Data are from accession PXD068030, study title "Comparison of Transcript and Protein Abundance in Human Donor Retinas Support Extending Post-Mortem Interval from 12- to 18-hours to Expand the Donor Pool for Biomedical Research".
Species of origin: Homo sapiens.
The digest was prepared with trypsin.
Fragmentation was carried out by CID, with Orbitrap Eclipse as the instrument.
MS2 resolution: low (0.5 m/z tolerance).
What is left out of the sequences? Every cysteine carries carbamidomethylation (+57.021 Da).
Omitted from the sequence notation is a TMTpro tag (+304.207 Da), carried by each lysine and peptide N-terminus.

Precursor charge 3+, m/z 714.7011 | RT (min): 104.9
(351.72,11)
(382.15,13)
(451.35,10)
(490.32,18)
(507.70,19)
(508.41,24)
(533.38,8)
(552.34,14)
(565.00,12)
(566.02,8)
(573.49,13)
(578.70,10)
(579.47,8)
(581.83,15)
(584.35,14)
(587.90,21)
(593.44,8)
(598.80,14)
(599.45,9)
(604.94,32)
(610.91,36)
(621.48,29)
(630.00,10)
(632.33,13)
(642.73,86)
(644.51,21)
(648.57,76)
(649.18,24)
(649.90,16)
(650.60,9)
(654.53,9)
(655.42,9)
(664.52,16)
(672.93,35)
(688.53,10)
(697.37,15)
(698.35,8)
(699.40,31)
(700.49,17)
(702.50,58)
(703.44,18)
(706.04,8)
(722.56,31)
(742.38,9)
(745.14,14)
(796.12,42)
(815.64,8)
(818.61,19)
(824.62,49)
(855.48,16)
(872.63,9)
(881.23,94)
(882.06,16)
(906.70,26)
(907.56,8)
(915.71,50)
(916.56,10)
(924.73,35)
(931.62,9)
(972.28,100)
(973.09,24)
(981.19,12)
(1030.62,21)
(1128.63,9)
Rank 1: ANPDPNTCLGVFGLSLY, probability 0.90
Modifications: only the fixed ones | Mass error: +1.3 ppm | Intensity explained: 48% | Protein match: Transformer-2 protein homolog alpha (TRA2A, Q13595) | Protein's organism: Homo sapiens | Precursor neutral mass: 2141.081 Da | Specificity: one end was not made by the enzyme | Order not fixed by the main ion series: A1-N2, P3-D4, P5-T7
Labelled peaks:
mz,ion
972.28,b16-H2O++
881.23,b14++
702.50,b4
915.71,b15-H2O++
824.62,b13++
796.12,b12++
924.73,b15++
672.93,b10++
699.40,y6
722.56,b11++
644.51,b9++
587.90,b8++
490.32,b2
703.44,b4 isotope
700.49,y6 isotope
855.48,y8
552.34,y5
382.15,y3
981.19,b16++
1128.63,y10
815.64,b13-H2O++